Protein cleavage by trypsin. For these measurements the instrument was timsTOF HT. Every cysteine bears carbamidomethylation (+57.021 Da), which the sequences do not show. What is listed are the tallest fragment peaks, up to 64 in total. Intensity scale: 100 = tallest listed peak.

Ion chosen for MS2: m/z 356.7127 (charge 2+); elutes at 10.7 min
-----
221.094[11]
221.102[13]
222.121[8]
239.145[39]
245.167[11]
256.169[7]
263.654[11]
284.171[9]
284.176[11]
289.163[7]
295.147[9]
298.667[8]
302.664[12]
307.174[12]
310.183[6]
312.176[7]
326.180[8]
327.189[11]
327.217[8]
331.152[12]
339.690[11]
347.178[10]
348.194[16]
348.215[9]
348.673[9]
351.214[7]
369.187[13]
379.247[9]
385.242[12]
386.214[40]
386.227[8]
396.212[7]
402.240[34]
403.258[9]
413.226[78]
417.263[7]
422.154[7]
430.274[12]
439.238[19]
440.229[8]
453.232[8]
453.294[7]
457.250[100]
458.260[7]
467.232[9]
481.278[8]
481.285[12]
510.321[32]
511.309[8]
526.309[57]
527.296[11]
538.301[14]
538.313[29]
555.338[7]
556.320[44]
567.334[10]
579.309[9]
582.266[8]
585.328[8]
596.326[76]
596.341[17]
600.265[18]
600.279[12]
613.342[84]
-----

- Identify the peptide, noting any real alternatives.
  #1 VRAPGGR (confidence 99%)

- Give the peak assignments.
  y3 (289.163), y6-NH3²⁺ (298.667), b3-NH3 (310.183), b3 (327.217), p-NH3²⁺ (348.194), y4-NH3 (369.187), y4 (386.214), y5-NH3 (440.229), a5 (453.294), y5 (457.250), b5 (481.285), b6 (538.313), y6-NH3 (596.326), y6 (613.342)

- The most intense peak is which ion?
  m/z 457.250 is assigned as y5, that is, the last 5 residues (APGGR), charge 1+.

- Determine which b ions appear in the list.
  b3, b5 and b6.